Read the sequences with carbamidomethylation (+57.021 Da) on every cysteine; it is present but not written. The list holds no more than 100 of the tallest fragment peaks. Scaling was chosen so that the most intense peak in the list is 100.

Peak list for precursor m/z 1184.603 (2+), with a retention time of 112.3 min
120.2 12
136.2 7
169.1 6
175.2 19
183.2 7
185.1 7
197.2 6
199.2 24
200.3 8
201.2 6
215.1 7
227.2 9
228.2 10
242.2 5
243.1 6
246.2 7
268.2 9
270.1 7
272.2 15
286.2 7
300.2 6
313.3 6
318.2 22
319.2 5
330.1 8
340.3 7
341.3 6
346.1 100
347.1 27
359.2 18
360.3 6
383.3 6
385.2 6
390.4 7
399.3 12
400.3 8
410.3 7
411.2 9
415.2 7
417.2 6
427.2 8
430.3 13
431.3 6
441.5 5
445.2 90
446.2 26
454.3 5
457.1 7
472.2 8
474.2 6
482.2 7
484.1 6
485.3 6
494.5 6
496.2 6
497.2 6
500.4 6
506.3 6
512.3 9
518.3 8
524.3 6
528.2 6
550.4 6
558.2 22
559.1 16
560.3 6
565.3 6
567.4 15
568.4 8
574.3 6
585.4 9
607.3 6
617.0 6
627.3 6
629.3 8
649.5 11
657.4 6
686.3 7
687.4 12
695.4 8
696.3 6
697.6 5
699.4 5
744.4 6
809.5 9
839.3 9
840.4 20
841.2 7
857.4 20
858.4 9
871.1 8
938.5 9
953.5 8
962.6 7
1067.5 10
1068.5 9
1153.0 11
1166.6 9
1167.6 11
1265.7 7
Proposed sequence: (+26)-DGFVIAGGGGM(ox)VVVEELEHALAR, probable
Share of listed intensity explained: 47% | Cleavages seen: 17 of 22 | Measured neutral mass: 2367.191 Da | Residues whose order the peaks leave open: D1-G2, M11-V12, L17-E18
Fragment ions: 120.2 immonium F, 175.2 y_1, 199.2 b_2, 228.2 y_2-H2O, 246.2 y_2, 318.2 a_3, 346.1 b_3, 359.2 y_3, 360.3 y_3 iso1, 417.2 a_4, 427.2 b_4-H2O, 430.3 y_4, 445.2 b_4, 446.2 b_4 iso1, 550.4 y_5-NH3, 558.2 b_5, 567.4 y_5, 629.3 b_6, 686.3 b_7, 809.5 y_7, 857.4 b_10, 858.4 b_10 iso1, 938.5 y_8, 953.5 y_19-H2O(2+), 962.6 y_19(2+), 1067.5 y_9, 1166.6 y_10, 1265.7 y_11

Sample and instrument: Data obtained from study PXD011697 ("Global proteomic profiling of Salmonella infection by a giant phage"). Experimental condition: organism: Salmonella enterica serovar Typhimurium; material: cells; medium: M9CA medium with glucose. For digestion, trypsin was used. Tandem mass spectra were obtained on Orbitrap Fusion Lumos. Fragments were measured at unit resolution, so match them within 0.5 m/z.